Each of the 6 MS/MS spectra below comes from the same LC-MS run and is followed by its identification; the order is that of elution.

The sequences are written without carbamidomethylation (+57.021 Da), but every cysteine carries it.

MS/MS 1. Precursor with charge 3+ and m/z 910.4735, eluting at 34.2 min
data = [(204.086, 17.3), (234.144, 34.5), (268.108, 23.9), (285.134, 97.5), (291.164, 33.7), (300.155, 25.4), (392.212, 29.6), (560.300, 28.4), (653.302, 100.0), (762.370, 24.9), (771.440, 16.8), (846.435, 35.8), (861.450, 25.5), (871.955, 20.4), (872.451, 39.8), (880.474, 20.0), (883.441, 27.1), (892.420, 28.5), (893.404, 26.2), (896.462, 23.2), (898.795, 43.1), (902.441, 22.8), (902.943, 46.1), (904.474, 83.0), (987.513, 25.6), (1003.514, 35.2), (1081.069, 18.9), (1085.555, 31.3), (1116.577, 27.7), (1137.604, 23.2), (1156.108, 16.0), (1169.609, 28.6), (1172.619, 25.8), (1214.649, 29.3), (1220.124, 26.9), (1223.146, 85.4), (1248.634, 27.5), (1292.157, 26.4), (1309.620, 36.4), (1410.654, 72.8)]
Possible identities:
- FHTALNGTRPISYAGRPTAASPATGSK - 0.90
Modified residues: none
Formula: C119H189N37O37
Cleavages seen: 9 of 26
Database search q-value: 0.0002
Order not shown by the fragments: A4-R16, P17-S21, P22-A23
Ion assignments:
234.144,y2 +SK
291.164,y3 +G
392.212,y4 +T
560.300,y6 +PA
987.513,y11
1172.619,y24^2
1223.146,y25^2 +T
861.450,y26^3 +H
285.134,b2 +FH
871.955,b16^2
1085.555,b21^2
1169.609,b23^2 +PA
1220.124,b24^2 +T
1248.634,b25^2 +G
1292.157,b26^2 +S
872.451,y10-H2O
904.474,precursor-H2O^3

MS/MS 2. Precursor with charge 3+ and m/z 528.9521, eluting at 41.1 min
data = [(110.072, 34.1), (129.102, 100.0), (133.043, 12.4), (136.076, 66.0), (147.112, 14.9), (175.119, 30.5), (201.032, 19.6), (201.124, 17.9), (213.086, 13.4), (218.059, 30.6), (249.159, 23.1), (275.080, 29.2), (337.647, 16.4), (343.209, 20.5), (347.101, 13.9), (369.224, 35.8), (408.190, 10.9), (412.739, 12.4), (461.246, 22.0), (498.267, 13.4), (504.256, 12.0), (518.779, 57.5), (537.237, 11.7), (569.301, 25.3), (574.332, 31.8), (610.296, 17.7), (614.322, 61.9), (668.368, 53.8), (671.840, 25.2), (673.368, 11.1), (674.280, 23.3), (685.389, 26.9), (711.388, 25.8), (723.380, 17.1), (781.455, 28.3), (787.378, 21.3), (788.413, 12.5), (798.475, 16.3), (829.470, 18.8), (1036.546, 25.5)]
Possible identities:
- KNDLTLILHENM(ox)K - 0.99
Modified residues: oxidation on M12
Formula: C68H117N19O22S
Cleavages seen: 6 of 12
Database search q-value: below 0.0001
Source protein: chitinase (100117528, A0A7M7H4J2)
Protein positions: 390-402
Organism: Nasonia vitripennis
Order not shown by the fragments: K1-L6, N11-M12
Ion assignments:
147.112,y1 +K
408.190,y3 +NM(ox)
537.237,y4 +E
674.280,y5 +H
337.647,y5^2
787.378,y6 +L
685.389,b6
798.475,b7 +I
129.102,y1-H2O
610.296,y5-CH4SO
723.380,y6-CH4SO
498.267,y8-H2O^2
668.368,b6-NH3
781.455,b7-NH3
110.072,imm. H

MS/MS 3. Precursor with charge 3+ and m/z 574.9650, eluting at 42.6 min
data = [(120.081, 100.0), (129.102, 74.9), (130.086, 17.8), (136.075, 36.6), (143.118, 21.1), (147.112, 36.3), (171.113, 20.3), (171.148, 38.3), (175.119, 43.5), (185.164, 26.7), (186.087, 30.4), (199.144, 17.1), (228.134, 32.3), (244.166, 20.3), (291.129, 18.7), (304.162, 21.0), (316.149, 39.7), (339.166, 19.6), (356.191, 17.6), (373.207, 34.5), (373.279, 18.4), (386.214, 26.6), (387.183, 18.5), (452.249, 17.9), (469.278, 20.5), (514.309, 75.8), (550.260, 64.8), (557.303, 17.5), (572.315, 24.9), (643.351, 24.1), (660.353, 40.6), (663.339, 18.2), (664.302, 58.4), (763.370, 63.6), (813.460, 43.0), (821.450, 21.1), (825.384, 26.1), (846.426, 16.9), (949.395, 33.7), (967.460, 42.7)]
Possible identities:
- RTQYDVFGLEPNRK - 0.90
Modified residues: none
Formula: C76H119N23O23
Cleavages seen: 8 of 13
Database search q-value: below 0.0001
Order not shown by the fragments: R1-Q3, Y4-D5, P11-R13
Ion assignments:
147.112,y1 +K
514.309,y4 +PNR
643.351,y5 +E
813.460,y7 +GL
386.214,b3 +RTQ
664.302,b5 +YD
763.370,b6 +V
967.460,b8 +FG
129.102,y1-H2O
130.086,y1-NH3
143.118,int. GL-CO
171.113,int. GL
304.162,int. VFG
120.081,imm. F
136.075,imm. Y

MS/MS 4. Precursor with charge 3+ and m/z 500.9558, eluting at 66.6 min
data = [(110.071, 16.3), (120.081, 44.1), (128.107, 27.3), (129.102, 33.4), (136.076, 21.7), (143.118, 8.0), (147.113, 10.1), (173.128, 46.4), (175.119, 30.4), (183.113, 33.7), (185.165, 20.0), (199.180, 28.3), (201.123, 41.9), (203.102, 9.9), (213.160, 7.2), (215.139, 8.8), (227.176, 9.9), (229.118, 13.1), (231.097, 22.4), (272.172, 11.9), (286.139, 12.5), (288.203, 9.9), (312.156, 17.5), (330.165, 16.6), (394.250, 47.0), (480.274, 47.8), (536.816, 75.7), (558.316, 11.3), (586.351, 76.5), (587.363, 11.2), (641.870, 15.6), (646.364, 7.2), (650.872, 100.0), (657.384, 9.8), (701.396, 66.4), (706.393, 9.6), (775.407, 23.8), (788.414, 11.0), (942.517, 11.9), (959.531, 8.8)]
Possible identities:
- VTEVLGDIVFRPR - 0.99
Modified residues: none
Formula: C68H113N19O19
Cleavages seen: 8 of 12
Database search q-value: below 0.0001
Source protein: Mitochondrial-processing peptidase subunit alpha (100120518, A0A7M6W5R0)
Protein positions: 170-182
Organism: Nasonia vitripennis
Order not shown by the fragments: G6-D7, I8-R11
Ion assignments:
175.119,y1 +R
272.172,y2 +P
394.250,y6^2
480.274,y8^2 +GD
536.816,y9^2 +L
586.351,y10^2 +V
650.872,y11^2 +E
701.396,y12^2 +T
201.123,b2 +VT
330.165,b3 +E
558.316,y4-NH3
657.384,y5-NH3
942.517,y8-NH3
641.870,y11-H2O^2
183.113,b2-H2O
312.156,b3-H2O
173.128,a2
185.165,int. VL-CO
203.102,int. TE-CO
213.160,int. VL
229.118,int. EV
231.097,int. TE
286.139,int. LGD
120.081,imm. F

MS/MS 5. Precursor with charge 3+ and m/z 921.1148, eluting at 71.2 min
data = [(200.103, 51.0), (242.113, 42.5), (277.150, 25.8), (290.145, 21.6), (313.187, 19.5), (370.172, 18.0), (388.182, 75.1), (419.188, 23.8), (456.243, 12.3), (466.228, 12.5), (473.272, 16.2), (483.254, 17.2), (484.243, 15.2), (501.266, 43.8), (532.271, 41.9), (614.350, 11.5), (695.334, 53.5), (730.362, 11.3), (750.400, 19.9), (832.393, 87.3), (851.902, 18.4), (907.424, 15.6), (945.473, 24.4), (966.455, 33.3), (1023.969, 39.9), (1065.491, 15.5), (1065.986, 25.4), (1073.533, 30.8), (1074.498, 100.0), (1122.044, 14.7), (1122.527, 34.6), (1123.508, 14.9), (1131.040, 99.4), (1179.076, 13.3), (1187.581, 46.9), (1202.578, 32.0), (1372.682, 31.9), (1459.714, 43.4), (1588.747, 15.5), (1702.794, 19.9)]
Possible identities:
- STAQILTDTQNESGLEQIHYLEDR - 0.99
Modified residues: none
Formula: C116H185N33O45
Cleavages seen: 17 of 23
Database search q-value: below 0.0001
Order not shown by the fragments: S1-Q4, T9-Q10, G14-L15, D23-R24
Ion assignments:
290.145,y2 +DR
419.188,y3 +E
532.271,y4 +L
695.334,y5 +Y
832.393,y6 +H
945.473,y7 +I
1073.533,y8 +Q
1202.578,y9 +E
1372.682,y11 +GL
1459.714,y12 +S
730.362,y12^2
1588.747,y13 +E
1702.794,y14 +N
851.902,y14^2
966.455,y16^2 +TQ
1023.969,y17^2 +D
1074.498,y18^2 +T
1131.040,y19^2 +L
1187.581,y20^2 +I
388.182,b4
501.266,b5 +I
614.350,b6 +L
907.424,y15-NH3^2
1065.491,y18-H2O^2
1065.986,y18-NH3^2
1122.527,y19-NH3^2
242.113,b3-H2O
370.172,b4-H2O
483.254,b5-H2O
484.243,b5-NH3
473.272,a5
200.103,int. AQ
313.187,int. AQI

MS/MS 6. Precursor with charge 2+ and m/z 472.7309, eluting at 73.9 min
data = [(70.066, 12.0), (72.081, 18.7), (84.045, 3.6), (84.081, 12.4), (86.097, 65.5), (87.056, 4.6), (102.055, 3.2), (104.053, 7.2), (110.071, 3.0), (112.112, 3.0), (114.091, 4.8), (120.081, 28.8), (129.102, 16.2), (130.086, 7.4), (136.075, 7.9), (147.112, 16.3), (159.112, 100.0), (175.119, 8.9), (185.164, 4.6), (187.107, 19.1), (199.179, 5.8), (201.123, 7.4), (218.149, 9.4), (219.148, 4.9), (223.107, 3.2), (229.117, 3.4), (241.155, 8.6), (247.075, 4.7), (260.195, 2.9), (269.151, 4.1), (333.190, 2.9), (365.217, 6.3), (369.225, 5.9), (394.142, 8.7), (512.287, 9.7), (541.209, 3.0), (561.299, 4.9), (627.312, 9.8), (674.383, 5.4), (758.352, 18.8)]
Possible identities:
- SVMDFFAK - 0.99
Modified residues: none
Formula: C44H65N9O12S
Cleavages seen: 6 of 7
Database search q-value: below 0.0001
Order not shown by the fragments: S1-V2
Ion assignments:
147.112,y1 +K
218.149,y2 +A
365.217,y3 +F
512.287,y4 +F
627.312,y5 +D
758.352,y6 +M
187.107,b2 +SV
129.102,y1-H2O
130.086,y1-NH3
201.123,y2-NH3
159.112,a2
247.075,int. MD
394.142,int. MDF
541.209,int. MDFF
72.081,imm. V
84.081,imm. K-NH3
104.053,imm. M
120.081,imm. F

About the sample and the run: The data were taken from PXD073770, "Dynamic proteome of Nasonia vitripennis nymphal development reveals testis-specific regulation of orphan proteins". The sample derives from Nasonia vitripennis. Proteins were proteolysed with trypsin. Instrument | Q Exactive HF.